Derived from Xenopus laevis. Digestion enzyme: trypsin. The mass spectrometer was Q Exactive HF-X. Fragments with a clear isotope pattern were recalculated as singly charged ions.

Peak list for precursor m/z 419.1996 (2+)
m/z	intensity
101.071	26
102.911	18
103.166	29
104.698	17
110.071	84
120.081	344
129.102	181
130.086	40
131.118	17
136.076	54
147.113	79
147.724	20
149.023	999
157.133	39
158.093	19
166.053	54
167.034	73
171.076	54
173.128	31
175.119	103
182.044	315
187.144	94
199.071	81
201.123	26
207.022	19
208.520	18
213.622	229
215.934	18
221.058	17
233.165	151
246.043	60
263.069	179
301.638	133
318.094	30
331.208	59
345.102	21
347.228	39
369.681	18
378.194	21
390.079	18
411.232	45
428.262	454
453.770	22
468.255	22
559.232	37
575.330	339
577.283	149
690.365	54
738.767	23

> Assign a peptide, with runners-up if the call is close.
DM[Oxidation]FPGVR
How sure: 0.98

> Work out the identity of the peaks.
120.081	imm. F
158.093	y1-NH3
175.119	y1
199.071	b2-CH4SO
263.069	b2
331.208	y3
411.232	y4-NH3
428.262	y4
575.330	y5

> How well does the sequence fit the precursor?
Theoretical m/z = 419.1998, thus error = -0.5 ppm.